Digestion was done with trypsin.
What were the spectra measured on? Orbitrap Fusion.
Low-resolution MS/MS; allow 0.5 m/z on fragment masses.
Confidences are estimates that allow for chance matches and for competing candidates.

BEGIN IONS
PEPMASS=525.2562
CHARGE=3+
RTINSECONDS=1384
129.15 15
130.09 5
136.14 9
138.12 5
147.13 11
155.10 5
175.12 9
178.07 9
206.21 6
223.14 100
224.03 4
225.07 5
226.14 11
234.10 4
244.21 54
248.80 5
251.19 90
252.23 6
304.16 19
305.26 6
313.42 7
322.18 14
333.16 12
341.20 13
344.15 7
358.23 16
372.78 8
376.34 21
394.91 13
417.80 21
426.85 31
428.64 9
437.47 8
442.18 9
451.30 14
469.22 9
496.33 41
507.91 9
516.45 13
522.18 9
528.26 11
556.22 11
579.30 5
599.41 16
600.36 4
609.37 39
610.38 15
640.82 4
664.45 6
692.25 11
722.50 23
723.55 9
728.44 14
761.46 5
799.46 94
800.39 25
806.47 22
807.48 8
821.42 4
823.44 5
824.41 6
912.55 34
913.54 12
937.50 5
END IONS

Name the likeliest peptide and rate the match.
GAM[Oxidation]HSHNTLIYSAR, very high, 99%

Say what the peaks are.
129.15: b(2); 136.14: Y immonium; 175.12: y(1); 248.80: y(4)(2+); 333.16: y(3); 376.34: b(7)(2+); 417.80: b(8)-H2O(2+); 426.85: b(8)(2+); 469.22: y(8)(2+); 496.33: y(4); 609.37: y(5); 610.38: y(5) M+1; 722.50: y(6); 806.47: y(7)-NH3; 807.48: y(7)-NH3 M+1; 823.44: y(7); 937.50: y(8)

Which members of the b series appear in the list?
b2, b7 and b8.

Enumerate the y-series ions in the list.
y1, y3, y4, y5, y6, y7 and y8.

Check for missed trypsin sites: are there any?
Zero missed sites.